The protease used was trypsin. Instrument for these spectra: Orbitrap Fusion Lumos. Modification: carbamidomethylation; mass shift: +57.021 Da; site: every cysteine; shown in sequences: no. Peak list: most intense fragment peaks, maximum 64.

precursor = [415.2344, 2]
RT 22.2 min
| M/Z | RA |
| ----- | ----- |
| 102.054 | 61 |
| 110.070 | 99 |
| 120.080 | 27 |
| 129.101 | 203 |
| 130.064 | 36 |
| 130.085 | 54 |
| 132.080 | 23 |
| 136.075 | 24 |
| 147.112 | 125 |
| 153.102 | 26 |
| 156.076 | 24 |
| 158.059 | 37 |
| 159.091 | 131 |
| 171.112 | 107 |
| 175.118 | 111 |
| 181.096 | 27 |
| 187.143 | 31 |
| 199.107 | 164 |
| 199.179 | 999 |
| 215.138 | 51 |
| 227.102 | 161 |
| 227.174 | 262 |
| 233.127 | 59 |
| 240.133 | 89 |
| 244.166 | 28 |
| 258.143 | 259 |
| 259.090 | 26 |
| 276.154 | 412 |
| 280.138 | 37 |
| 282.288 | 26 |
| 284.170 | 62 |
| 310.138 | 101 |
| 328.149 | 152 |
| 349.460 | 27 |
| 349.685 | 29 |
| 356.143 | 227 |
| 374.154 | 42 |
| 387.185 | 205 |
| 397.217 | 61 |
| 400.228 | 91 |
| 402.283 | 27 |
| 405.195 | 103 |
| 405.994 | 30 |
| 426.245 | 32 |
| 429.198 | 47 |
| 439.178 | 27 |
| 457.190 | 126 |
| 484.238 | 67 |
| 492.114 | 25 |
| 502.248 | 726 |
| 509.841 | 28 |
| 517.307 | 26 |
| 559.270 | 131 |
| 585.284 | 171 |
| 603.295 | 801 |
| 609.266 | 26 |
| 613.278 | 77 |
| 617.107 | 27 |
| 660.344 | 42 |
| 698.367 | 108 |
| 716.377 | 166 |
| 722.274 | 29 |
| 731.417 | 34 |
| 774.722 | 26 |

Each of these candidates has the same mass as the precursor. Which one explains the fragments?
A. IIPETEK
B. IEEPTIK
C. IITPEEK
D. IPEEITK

IITPEEK, labeled C. Matched b and y ion counts: 5 for A, 2 for B, 7 for C and 2 for D.

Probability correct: 99%
Peak annotations:
ion	m/z
y1	147.112
y2	276.154
y3	405.195
y4	502.248
y5	603.295
y6	716.377
b2	227.174
y1-H2O	129.101
y1-NH3	130.085
y2-H2O	258.143
y3-H2O	387.185
y4-H2O	484.238
y5-H2O	585.284
y6-H2O	698.367
y6-H2O^2	349.685
a2	199.179
internal TP-CO	171.112
internal TP-H2O	181.096
internal IT-CO	187.143
internal TP	199.107
internal IT	215.138
internal PE	227.102
internal EE	259.090
internal TPE-H2O	310.138
internal TPE	328.149
internal PEE	356.143
internal TPEE	457.190
imm(E)	102.054